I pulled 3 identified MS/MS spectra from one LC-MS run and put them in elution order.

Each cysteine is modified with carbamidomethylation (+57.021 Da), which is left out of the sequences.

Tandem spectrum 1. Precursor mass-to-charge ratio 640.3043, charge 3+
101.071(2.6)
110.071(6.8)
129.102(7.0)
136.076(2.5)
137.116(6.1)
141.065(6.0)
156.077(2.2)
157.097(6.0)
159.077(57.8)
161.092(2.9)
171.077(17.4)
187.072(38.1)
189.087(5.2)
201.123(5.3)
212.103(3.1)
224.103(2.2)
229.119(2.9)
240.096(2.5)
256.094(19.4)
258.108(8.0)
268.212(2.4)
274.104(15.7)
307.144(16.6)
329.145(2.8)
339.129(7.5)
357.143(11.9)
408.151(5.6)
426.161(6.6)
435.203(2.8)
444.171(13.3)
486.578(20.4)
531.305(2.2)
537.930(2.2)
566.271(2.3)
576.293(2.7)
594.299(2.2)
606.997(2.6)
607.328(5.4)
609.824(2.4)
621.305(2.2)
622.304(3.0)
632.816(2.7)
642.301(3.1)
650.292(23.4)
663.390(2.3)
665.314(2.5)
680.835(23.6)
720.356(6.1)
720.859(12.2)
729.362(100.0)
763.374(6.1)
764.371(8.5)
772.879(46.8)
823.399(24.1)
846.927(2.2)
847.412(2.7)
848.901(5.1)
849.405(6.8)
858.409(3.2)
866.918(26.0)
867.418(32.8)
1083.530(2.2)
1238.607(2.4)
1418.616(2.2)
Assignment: DASTSPPNRETIGSAQCK (confidence 0.99)
Monoisotopic mass: 1917.8851 Da
Bonds covered: 9 of 17
Interpreted peaks: Imm-Q = 101.071 | y1-18 = 129.102 | a2 = 159.077 | int. ST-28 = 161.092 | int. ST-18 = 171.077 | b2 = 187.072 | int. ST = 189.087 | int. PN = 212.103 | b3-18 = 256.094 | b3 = 274.104 | y2 = 307.144 | b4-18 = 357.143 | y3 = 435.203 | b5-18 = 444.171 | int. PPNRE = 594.299 | y6 = 650.292 | y12^2+ = 680.835 | y13-18^2+ = 720.356 | y13^2+ = 729.362 | y7 = 763.374 | y14-17^2+ = 764.371 | y14^2+ = 772.879 | y15^2+ = 823.399 | y16-17^2+ = 858.409 | y16^2+ = 866.918 | y16^2+ M+1 = 867.418

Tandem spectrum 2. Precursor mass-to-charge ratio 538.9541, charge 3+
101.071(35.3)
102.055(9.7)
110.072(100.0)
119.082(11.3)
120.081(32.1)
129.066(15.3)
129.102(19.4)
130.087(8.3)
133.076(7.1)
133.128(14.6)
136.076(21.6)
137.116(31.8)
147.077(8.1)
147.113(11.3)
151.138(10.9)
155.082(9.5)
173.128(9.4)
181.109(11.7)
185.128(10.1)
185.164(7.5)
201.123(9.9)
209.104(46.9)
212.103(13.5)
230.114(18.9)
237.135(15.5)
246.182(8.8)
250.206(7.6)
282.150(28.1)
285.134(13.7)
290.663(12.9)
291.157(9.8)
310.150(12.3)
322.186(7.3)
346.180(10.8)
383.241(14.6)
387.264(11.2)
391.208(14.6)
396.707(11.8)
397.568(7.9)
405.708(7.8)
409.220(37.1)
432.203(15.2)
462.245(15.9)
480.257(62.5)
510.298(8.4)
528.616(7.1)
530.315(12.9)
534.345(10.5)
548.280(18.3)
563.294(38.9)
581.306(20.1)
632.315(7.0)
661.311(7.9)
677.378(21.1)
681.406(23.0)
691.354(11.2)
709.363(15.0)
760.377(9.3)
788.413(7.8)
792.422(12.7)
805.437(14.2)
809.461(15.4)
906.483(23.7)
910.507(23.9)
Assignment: HATVATQTQFFHVK (confidence 0.99)
Monoisotopic mass: 1613.8314 Da
Bonds covered: 12 of 13
Interpreted peaks: Imm-Q = 101.071 | Imm-H = 110.072 | Imm-F = 120.081 | y1-18 = 129.102 | y1-17 = 130.087 | y1 = 147.113 | int. TV-28 = 173.128 | a2 = 181.109 | int. TV = 201.123 | b2 = 209.104 | int. TQ-18 = 212.103 | int. TQ = 230.114 | int. HV = 237.135 | y2 = 246.182 | b6-18^2+ = 282.150 | int. FH = 285.134 | b6^2+ = 291.157 | b3 = 310.150 | b7-18^2+ = 346.180 | y3 = 383.241 | b4-18 = 391.208 | b8-18^2+ = 396.707 | b8^2+ = 405.708 | b4 = 409.220 | int. FFH = 432.203 | b5-18 = 462.245 | b5 = 480.257 | y4 = 530.315 | b6-18 = 563.294 | b6 = 581.306 | y5 = 677.378 | b7-18 = 691.354 | b7 = 709.363 | y6-17 = 788.413 | y6 = 805.437 | y7 = 906.483

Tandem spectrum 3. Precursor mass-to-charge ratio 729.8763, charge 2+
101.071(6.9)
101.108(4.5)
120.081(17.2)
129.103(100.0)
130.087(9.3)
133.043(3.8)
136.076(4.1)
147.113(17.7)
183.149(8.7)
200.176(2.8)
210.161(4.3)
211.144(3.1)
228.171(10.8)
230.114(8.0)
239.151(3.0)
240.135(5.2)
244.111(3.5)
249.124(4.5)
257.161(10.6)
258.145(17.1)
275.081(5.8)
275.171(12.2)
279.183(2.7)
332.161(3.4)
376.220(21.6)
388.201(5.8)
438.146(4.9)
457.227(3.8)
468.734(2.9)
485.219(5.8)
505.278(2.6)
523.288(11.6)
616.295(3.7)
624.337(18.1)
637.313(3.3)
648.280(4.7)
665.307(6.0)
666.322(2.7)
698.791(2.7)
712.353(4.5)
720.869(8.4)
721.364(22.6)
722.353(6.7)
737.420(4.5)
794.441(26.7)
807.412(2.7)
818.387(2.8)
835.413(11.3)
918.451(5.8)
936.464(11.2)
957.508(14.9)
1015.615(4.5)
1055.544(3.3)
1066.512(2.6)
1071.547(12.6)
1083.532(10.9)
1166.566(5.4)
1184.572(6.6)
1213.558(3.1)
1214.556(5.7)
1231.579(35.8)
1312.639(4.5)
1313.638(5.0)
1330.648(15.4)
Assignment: KVCNYGLTFTQK (confidence 0.99)
Monoisotopic mass: 1457.7337 Da
Bonds covered: 11 of 11
Protein: Non-selective voltage-gated ion channel VDAC3 (VDAC3, Q9Y277)
Protein positions: 63-74
Interpreted peaks: Imm-Q = 101.071 | a1 = 101.108 | Imm-F = 120.081 | y1-18 = 129.103 | y1-17 = 130.087 | Imm-C(cam) = 133.043 | Imm-Y = 136.076 | y1 = 147.113 | a2 = 200.176 | b2-18 = 210.161 | b2-17 = 211.144 | b2 = 228.171 | int. TQ = 230.114 | int. TF = 249.124 | y2-18 = 257.161 | y2-17 = 258.145 | int. CN = 275.081 | y2 = 275.171 | y3 = 376.220 | b3 = 388.201 | int. CNY = 438.146 | b8^2+ = 468.734 | b4-17 = 485.219 | y4-18 = 505.278 | y4 = 523.288 | y10^2+ = 616.295 | y5 = 624.337 | a5 = 637.313 | b5-17 = 648.280 | b5 = 665.307 | parent-18^2+ = 720.869 | parent-17^2+ = 721.364 | y6 = 737.420 | y7 = 794.441 | b7-17 = 818.387 | b7 = 835.413 | b8-18 = 918.451 | b8 = 936.464 | y8 = 957.508 | b9-17 = 1066.512 | y9 = 1071.547 | b9 = 1083.532 | b10-18 = 1166.566 | b10 = 1184.572 | y10-18 = 1213.558 | y10-17 = 1214.556 | y10 = 1231.579 | b11 = 1312.639 | b11 M+1 = 1313.638 | y11 = 1330.648

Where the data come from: Sample origin: Homo sapiens. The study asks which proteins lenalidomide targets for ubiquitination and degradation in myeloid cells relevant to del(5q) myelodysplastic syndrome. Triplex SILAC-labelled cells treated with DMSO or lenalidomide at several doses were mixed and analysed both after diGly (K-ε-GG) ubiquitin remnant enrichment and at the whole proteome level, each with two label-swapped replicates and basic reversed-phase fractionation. Sample conditions: extract: whole proteome; method: triplex SILAC (light/medium/heavy), basic reversed-phase fractionation, Q Exactive; silac mix: light DMSO, medium lenalidomide 1 uM, heavy lenalidomide 10 uM; fraction: 10. Fragmentation type: HCD.